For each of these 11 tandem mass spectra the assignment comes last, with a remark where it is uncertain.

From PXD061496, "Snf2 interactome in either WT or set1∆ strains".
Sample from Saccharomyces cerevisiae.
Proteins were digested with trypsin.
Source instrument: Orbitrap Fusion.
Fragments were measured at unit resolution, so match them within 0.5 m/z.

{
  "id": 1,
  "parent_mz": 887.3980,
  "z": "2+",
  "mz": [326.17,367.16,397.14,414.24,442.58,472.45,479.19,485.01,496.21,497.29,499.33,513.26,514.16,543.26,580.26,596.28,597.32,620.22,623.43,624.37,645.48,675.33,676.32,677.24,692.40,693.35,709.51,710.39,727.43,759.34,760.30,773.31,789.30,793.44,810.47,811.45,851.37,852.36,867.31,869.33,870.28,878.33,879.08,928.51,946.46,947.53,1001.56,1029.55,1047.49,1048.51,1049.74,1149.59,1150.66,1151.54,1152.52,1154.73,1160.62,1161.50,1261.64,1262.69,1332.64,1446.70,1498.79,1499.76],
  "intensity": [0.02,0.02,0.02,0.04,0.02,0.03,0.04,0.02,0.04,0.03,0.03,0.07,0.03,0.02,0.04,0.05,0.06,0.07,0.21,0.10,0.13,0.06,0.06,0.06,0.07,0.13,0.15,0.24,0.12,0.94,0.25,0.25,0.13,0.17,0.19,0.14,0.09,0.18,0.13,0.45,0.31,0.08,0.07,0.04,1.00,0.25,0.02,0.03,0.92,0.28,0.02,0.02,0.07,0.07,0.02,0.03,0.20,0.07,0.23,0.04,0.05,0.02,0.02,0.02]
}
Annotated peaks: y5 at 620.22, y8 +PND at 946.46, y9 +T at 1047.49, y10 +L at 1160.62, y11 +T at 1261.64, y12 +A at 1332.64, y13 +N at 1446.70, b5 at 513.26, b7 +TL at 727.43, b11 at 1154.73, b14 +S[Formyl]ND at 1498.79, y8-H2O at 928.51, y9-H2O at 1029.55, b5-NH3 at 496.21, b6-H2O at 596.28, b6-NH3 at 597.32, b7-H2O at 709.51, b7-NH3 at 710.39, b8-H2O at 810.47, a4 at 414.24, p-H2O^2 at 878.33, b5 iso1 at 514.16, y8 iso1 at 947.53, y9 iso1 at 1048.51, y10 iso1 at 1161.50, y11 iso1 at 1262.69, b14 iso1 at 1499.76
Suggested sequence: VNNNATLTPNDS[Formyl]NDEK - good
PTMs: formylation on S12; Matched intensity: 49%; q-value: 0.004; Observed mass: 1772.781 Da

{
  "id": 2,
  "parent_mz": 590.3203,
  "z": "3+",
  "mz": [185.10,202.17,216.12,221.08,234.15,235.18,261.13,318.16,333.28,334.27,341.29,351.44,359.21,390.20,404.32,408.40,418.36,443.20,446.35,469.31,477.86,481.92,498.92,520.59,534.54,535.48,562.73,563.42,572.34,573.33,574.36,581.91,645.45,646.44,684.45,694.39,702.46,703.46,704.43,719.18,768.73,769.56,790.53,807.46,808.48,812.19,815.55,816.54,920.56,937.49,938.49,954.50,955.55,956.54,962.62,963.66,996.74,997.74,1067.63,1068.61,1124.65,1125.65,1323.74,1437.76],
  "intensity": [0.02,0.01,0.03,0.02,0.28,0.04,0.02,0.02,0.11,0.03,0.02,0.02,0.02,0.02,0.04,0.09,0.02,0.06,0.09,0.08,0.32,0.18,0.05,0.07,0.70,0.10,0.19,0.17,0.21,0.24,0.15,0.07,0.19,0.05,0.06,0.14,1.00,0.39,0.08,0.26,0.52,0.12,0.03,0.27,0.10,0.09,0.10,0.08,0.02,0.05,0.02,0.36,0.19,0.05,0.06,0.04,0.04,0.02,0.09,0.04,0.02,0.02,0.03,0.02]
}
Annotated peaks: y2 +SK at 234.15, y3 +V at 333.28, y4 +I at 446.35, y5 +Q at 574.36, y6 +A at 645.45, y7 +G at 702.46, y8 +L at 815.55, y8^2 at 408.40, y9 +F at 962.62, y9^2 at 481.92, b2 +[Carbamidomethyl]-SG at 202.17, b6 at 694.39, b7 +I at 807.46, b7^2 at 404.32, b8 +F at 954.50, b8^2 at 477.86, b9 +L at 1067.63, b9^2 at 534.54, b10 +G at 1124.65, b10^2 at 562.73, b12 +AQ at 1323.74, b13^2 +I at 719.18, b14^2 +V at 768.73, b15^2 +S at 812.19, y2-H2O at 216.12, y7-H2O at 684.45, y6 iso1 at 646.44, y7 iso1 at 703.46, b7 iso1 at 808.48, b8 iso1 at 955.55, y9 iso1 at 963.66, b9 iso1 at 1068.61
Suggested sequence: [Carbamidomethyl]-SGYSEIIFLGAQIVSK - tentative; SGYSE[Carbamidomethyl]IIFLGAQIVSK - speculative
The doubt is over which residue is modified.
Observed mass: 1767.939 Da

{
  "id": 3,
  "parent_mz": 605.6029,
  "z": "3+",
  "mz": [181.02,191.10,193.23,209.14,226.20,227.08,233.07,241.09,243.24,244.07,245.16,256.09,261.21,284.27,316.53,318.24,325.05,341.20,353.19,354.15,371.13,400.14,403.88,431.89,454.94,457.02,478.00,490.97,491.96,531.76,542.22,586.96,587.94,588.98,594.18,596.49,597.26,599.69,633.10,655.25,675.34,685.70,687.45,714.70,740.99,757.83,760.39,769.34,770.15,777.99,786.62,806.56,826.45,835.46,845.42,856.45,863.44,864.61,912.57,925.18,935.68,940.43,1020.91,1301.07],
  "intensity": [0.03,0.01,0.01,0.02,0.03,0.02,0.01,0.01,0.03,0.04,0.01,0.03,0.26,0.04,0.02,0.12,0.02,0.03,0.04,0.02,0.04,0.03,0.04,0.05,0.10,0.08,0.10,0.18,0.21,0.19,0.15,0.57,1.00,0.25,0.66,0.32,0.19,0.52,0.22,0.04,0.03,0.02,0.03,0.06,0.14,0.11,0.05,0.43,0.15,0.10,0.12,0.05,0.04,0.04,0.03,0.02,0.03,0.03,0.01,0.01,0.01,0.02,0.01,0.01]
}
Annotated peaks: no assignments
Suggested sequence: no reliable match
Observed mass: 1813.787 Da

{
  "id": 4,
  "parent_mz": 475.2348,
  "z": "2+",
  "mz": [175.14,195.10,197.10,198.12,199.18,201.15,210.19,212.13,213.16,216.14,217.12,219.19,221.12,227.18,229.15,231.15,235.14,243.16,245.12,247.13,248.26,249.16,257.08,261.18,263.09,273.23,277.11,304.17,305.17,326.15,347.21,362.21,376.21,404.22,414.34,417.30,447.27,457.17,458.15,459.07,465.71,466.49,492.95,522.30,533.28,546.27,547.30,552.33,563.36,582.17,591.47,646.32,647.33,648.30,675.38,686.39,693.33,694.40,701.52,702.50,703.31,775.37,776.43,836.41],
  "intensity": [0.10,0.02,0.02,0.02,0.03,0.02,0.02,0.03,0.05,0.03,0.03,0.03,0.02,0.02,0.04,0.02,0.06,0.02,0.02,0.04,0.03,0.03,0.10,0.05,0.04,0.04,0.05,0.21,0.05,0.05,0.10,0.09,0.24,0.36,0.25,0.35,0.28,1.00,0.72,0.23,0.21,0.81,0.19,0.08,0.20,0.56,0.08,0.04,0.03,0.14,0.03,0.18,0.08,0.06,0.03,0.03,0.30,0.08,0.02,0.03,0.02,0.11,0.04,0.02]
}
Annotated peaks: y1 +R at 175.14, y2 +E at 304.17, y3 +L at 417.30, y4 +E at 546.27, y5 +F at 693.33, y5^2 at 347.21, b2 +[Formyl]-DL at 257.08, b3 +F at 404.22, b4 +E at 533.28, b5 +L at 646.32, b6 +E at 775.37, y5-H2O at 675.38, a2 at 229.15, a3 at 376.21, p-H2O^2 at 466.49, y4 iso1 at 547.30, b5 iso1 at 647.33, y5 iso1 at 694.40, b6 iso1 at 776.43
Suggested sequence: [Formyl]-DLFELER - good
PTMs: formylation on the N-terminus; Matched intensity: 48%; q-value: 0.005; Observed mass: 948.455 Da

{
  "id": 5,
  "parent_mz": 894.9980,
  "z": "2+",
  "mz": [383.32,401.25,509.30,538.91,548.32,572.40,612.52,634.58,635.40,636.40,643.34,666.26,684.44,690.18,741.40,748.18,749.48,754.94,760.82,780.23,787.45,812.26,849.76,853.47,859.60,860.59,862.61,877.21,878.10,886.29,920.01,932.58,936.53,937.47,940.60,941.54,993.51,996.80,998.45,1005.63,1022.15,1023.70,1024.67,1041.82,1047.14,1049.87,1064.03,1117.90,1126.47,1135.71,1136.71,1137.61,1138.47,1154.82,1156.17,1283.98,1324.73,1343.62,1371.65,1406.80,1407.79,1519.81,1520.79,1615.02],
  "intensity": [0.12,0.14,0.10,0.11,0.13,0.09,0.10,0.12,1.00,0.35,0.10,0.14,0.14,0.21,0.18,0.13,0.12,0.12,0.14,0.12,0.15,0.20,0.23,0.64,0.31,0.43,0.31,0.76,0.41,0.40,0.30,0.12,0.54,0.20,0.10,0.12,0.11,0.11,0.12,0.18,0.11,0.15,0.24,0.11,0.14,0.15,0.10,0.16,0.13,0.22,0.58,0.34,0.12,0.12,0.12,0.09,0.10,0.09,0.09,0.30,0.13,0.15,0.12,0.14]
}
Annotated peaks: y3 +ILR at 401.25, y4 +M[Oxidation] at 548.32, y5 +S at 635.40, y8 +STI at 936.53, y12 at 1406.80, y13 +I at 1519.81, b3 +[Carbamidomethyl]-VLI at 383.32, b5 +ND at 612.52, b7 +QL at 853.47, b8 +S at 940.60, b10 +TI at 1154.82, b14 at 1615.02, b9-NH3 at 1024.67, b10-H2O at 1136.71, b12-NH3 at 1371.65, p-H2O^2 at 886.29, y5 iso1 at 636.40, y8 iso1 at 937.47, b10-H2O iso1 at 1137.61, y12 iso1 at 1407.79, y13 iso1 at 1520.79
Suggested sequence: [Carbamidomethyl]-VLINDQLSTISM[Oxidation]ILR - fair
Observed mass: 1787.981 Da

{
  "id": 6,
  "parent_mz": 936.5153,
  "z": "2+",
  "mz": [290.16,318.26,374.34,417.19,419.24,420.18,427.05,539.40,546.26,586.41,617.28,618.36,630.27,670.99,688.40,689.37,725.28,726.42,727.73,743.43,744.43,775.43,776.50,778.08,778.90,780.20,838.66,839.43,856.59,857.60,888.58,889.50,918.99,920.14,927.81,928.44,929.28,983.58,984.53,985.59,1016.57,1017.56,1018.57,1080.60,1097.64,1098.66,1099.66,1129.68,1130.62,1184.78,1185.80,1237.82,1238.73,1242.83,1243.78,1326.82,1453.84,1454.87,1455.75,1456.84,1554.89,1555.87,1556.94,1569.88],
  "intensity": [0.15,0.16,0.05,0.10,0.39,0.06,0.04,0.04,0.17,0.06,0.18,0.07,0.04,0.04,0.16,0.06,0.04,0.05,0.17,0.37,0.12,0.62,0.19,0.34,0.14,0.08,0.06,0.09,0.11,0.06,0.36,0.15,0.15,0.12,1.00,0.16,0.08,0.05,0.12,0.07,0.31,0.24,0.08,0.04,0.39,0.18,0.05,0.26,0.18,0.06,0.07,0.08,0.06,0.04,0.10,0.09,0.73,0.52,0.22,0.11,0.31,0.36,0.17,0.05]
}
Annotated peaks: y3 +LER at 417.19, y4 +E at 546.26, y5 +A at 617.28, y6 +A at 688.40, y7 +S at 775.43, y8 +I at 888.58, y9 +Q at 1016.57, y10 +L at 1129.68, y11 +L at 1242.83, y13 +PN at 1453.84, y13^2 at 727.73, y14 +T at 1554.89, y14^2 at 778.08, b2 +[Carbamidomethyl]-IF at 318.26, b3 +T at 419.24, b5 +PN at 630.27, b6 +L at 743.43, b7 +L at 856.59, b8 +Q at 984.53, b9 +I at 1097.64, b10 +S at 1184.78, b12 +AA at 1326.82, b6-H2O at 725.28, b6-NH3 at 726.42, b7-H2O at 838.66, b7-NH3 at 839.43, b9-NH3 at 1080.60, b11-H2O at 1237.82, a2 at 290.16, p-H2O^2 at 927.81, b3 iso1 at 420.18, y5 iso1 at 618.36, y6 iso1 at 689.37, b6 iso1 at 744.43, y7 iso1 at 776.50, b7 iso1 at 857.60, y8 iso1 at 889.50, b8 iso1 at 985.59, y9 iso1 at 1017.56, b9 iso1 at 1098.66, y10 iso1 at 1130.62, y13 iso1 at 1454.87, y14 iso1 at 1555.87
Suggested sequence: [Carbamidomethyl]-IFTPNLLQISAAELER - fair
Observed mass: 1871.016 Da

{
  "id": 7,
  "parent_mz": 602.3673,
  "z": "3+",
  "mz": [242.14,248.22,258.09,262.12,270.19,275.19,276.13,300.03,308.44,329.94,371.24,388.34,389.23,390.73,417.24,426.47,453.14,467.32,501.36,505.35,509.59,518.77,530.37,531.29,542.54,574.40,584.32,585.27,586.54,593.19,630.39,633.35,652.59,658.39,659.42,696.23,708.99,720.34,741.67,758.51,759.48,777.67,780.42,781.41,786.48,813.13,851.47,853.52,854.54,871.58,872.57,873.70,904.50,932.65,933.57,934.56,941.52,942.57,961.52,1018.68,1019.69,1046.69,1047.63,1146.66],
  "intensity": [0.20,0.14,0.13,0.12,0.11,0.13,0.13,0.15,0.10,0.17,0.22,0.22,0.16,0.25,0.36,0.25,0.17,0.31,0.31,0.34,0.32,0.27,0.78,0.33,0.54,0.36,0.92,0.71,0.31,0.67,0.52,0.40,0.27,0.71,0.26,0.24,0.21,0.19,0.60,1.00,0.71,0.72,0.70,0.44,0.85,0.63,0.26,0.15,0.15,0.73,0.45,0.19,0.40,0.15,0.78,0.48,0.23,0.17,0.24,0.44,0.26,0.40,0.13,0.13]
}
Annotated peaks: y2 +KK at 275.19, y3 +L at 388.34, y4 +L at 501.36, y5 +E at 630.39, y6 +Q at 758.51, y7 +L at 871.58, y8 +F at 1018.68, y9 +Q at 1146.66, b2 +RI at 270.19, b3 +F at 417.24, b4 +L at 530.37, b5 +Q at 658.39, b5^2 at 329.94, b6 +Q at 786.48, b7 +F at 933.57, b7^2 at 467.32, b8 +L at 1046.69, b10^2 +QE at 652.59, b11^2 +L at 708.99, y3-NH3 at 371.24, a2 at 242.14, b4 iso1 at 531.29, b5 iso1 at 659.42, y7 iso1 at 872.57, b7 iso1 at 934.56, y8 iso1 at 1019.69, b8 iso1 at 1047.63
Suggested sequence: RIFLQQFLQELLKK picked at isotope +1 - firm
PTMs: none; Matched intensity: 46%; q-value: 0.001; Observed mass: 1804.080 Da (M+1 peak)

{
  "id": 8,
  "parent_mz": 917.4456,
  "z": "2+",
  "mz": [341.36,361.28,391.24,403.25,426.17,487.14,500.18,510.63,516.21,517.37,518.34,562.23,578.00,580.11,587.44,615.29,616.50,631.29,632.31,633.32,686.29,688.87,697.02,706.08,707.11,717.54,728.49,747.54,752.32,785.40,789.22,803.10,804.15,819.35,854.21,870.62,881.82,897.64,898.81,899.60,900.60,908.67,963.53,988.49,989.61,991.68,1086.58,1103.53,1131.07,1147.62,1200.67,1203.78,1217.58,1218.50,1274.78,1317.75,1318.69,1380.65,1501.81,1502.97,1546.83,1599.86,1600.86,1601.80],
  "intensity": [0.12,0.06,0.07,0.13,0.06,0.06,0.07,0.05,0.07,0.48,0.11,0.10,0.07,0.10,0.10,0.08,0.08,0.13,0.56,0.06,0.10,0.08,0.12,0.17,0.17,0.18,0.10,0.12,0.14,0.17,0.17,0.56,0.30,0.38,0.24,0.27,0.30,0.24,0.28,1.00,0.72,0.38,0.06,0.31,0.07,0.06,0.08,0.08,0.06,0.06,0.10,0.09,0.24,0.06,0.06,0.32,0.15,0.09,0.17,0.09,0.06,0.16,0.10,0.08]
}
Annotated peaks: y3 +NNR at 403.25, y4 +N at 517.37, y5 +N[Deamidated] at 632.31, y8 +NNK at 988.49, y9 +D at 1103.53, y10 +N at 1217.58, y11 +Y at 1380.65, y12^2 +L at 747.54, b3 +LLN at 341.36, b11 at 1317.75, y4-NH3 at 500.18, y5-NH3 at 615.29, y9-NH3 at 1086.58, p-H2O^2 at 908.67, y4 iso1 at 518.34, y5 iso1 at 633.32, y8 iso1 at 989.61, y10 iso1 at 1218.50, b11 iso1 at 1318.69
Suggested sequence: LLNLYNDNNKN[Deamidated]NNNR - fair; LLNLYNDNNKNN[Deamidated]NNR - speculative; LLNLYNDNN[Deamidated]KNNNNR - speculative; LLNLYNDN[Deamidated]NKNNNNR - speculative
The doubt is over which residue is modified.
Observed mass: 1832.877 Da

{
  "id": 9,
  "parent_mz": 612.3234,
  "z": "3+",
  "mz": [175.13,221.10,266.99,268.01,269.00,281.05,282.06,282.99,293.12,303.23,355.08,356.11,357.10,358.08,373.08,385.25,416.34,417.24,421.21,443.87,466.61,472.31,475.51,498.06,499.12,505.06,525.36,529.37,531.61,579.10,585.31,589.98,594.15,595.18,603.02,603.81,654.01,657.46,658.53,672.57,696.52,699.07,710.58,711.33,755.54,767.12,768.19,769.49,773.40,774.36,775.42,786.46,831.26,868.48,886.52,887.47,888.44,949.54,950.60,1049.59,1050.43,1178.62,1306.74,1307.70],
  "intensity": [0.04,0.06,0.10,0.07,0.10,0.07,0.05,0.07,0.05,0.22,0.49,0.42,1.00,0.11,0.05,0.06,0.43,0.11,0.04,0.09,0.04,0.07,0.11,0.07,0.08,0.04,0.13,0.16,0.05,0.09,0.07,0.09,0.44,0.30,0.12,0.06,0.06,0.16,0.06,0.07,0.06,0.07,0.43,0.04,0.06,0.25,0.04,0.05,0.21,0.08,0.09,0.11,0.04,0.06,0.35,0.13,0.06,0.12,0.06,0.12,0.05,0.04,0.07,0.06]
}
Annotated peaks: y1 +R at 175.13, y2 +Q at 303.23, y3 +I at 416.34, y4 +I at 529.37, y5 +Q at 657.46, y6 +E at 786.46, y7 +Y at 949.54, y7^2 at 475.51, y11^2 at 696.52, b7 at 773.40, b8 +L at 886.52, b8^2 at 443.87, b9 +Y at 1049.59, b9^2 at 525.36, b10 +E at 1178.62, b10^2 at 589.98, b11 +Q at 1306.74, b11^2 at 654.01, b12^2 +I at 710.58, b13^2 +I at 767.12, y6-NH3 at 769.49, b8-H2O at 868.48, y3 iso1 at 417.24, y5 iso1 at 658.53, b7 iso1 at 774.36, b8 iso1 at 887.47, y7 iso1 at 950.60, b9 iso1 at 1050.43, b11 iso1 at 1307.70
Suggested sequence: [Formyl]-KADTDTLLYEQIIQR - tentative; KADT[Formyl]DTLLYEQIIQR - speculative; K[Formyl]ADTDTLLYEQIIQR - speculative
The doubt is over which residue is modified.
Observed mass: 1833.948 Da

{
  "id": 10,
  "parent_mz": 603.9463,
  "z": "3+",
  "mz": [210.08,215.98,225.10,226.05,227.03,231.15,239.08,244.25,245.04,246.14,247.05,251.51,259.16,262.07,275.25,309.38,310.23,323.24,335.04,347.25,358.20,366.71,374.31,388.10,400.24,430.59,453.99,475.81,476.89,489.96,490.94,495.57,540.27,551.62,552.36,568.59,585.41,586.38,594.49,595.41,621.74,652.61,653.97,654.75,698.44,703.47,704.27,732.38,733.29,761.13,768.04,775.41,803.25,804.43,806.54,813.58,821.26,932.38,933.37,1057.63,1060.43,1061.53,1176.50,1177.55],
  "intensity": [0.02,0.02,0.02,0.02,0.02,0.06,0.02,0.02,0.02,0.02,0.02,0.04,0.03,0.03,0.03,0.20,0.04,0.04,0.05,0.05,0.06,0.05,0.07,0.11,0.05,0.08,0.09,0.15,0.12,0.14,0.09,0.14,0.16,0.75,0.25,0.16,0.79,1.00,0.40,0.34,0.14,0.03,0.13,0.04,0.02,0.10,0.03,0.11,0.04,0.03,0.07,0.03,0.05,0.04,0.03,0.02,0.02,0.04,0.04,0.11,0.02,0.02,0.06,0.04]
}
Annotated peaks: y2 +AR at 246.14, y3 +Q at 374.31, y5^2 +DK at 309.38, y6 +N[Deamidated] at 732.38, y6^2 at 366.71, y8^2 +EK at 495.57, y11^2 +SDD at 653.97, y12^2 +V at 703.47, y13^2 +E at 768.04, b7 at 821.26, b8^2 +E at 475.81, b2-NH3 at 259.16, b3-NH3 at 388.10, b8-H2O at 932.38, b9-H2O at 1060.43, b10-NH3 at 1176.50, y7^2 or y11-H2O^3 at 430.59, y6 iso1 at 733.29, b10-NH3 iso1 at 1177.55
Suggested sequence: QFEVSDDEKN[Deamidated]DKQAR - good
PTMs: deamidation on N10; Matched intensity: 21%; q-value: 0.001; Observed mass: 1808.817 Da

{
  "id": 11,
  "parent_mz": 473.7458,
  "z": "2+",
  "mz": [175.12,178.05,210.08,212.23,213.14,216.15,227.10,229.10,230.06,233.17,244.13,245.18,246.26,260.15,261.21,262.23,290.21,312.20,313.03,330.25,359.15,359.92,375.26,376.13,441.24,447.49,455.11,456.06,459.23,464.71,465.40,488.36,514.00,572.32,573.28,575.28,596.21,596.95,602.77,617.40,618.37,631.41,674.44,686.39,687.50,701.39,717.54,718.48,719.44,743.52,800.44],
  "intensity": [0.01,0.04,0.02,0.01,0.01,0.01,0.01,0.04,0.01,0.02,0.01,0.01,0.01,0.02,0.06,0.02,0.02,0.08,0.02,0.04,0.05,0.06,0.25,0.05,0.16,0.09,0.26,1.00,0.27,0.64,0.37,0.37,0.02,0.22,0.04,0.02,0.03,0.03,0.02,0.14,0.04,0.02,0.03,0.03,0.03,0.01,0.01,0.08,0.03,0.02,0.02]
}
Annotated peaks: y2 +NK at 261.21, y3 +N at 375.26, y4 +L at 488.36, y5 +E at 617.40, y6 +T at 718.48, y6^2 at 359.92, b2 +[Formyl]-IS at 229.10, b3 +T at 330.25, b4 +E at 459.23, b5 +L at 572.32, b6 +N at 686.39, b7 +N at 800.44, b3-H2O at 312.20, b4-H2O at 441.24, p-H2O^2 at 464.71, y3 iso1 at 376.13, b5 iso1 at 573.28, y5 iso1 at 618.37, y6 iso1 at 719.44
Suggested sequence: [Formyl]-ISTELNNK - good
PTMs: formylation on the N-terminus; Matched intensity: 54%; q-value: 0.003; Observed mass: 945.477 Da